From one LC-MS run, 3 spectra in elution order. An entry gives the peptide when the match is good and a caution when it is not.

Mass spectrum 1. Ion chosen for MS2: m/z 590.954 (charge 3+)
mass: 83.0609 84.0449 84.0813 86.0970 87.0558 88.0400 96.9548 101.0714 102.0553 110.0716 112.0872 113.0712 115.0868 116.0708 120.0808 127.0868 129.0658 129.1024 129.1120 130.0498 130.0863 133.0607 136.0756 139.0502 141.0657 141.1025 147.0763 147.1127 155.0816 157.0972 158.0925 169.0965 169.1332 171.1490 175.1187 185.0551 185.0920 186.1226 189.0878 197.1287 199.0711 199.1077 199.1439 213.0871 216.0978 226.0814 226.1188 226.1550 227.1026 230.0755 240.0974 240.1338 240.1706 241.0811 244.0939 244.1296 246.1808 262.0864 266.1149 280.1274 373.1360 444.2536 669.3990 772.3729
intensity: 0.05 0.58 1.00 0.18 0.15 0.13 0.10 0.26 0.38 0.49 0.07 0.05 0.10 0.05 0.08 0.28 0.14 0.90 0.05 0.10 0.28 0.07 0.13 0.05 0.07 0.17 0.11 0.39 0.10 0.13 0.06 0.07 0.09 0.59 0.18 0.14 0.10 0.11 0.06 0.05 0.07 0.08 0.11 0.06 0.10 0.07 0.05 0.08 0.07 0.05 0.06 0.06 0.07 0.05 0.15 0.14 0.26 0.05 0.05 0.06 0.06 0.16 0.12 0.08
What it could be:
#1 VVNEEQGDKGPEGADVK, medium, 65%
Fragment ions: 147.1127 y1, 246.1808 y2, 772.3729 y8, 199.1439 b2, 129.1024 y1-H2O, 130.0863 y1-NH3, 171.1490 a2, 84.0449 immonium E-H2O, 84.0813 immonium K-NH3, 87.0558 immonium N, 88.0400 immonium D, 101.0714 immonium Q, 102.0553 immonium E

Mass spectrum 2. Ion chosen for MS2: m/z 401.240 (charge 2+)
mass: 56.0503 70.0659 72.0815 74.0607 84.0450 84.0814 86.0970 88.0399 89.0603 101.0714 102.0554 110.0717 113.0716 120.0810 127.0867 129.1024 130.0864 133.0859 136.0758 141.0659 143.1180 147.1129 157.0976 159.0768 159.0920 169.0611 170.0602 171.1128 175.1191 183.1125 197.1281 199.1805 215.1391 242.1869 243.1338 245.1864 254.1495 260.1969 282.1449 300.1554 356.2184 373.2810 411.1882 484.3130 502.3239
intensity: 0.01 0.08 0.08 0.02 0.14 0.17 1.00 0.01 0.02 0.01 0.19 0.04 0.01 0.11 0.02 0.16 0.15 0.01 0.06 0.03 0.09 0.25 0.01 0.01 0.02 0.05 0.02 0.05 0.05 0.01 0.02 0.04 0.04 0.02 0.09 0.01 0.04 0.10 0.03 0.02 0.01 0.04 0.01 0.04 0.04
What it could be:
#1 EGLELLK, low, 60%
Fragment ions: 147.1129 y1, 260.1969 y2, 373.2810 y3, 502.3239 y4, 300.1554 b3, 129.1024 y1-H2O, 130.0864 y1-NH3, 242.1869 y2-H2O, 484.3130 y4-H2O, 169.0611 b2-H2O, 282.1449 b3-H2O, 411.1882 b4-H2O, 102.0554 a1, 159.0768 a2, 143.1180 int. GL-CO, 171.1128 int. GL, 215.1391 int. LE-CO, 243.1338 int. LE, 356.2184 int. LEL, 84.0450 immonium E-H2O, 84.0814 immonium K-NH3, 86.0970 immonium L/I

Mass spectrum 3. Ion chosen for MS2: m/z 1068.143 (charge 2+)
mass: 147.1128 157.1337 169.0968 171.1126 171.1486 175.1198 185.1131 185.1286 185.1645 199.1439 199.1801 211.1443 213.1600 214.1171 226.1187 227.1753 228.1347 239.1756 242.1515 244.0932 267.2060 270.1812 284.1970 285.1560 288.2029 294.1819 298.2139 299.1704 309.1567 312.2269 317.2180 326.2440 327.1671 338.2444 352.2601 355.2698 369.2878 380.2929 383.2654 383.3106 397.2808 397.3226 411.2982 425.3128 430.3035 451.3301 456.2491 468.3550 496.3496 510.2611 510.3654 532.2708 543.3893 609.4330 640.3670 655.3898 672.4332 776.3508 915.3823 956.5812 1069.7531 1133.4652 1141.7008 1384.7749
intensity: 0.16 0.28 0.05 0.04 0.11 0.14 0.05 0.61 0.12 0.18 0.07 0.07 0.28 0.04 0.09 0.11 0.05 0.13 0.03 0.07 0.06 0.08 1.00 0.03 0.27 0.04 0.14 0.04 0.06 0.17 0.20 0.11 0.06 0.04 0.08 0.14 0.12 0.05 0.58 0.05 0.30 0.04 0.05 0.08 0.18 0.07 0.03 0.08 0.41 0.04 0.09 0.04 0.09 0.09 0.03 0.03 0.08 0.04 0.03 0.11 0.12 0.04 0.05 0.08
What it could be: unidentified

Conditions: Proteolysis: trypsin. For these spectra the fragmentation method was HCD.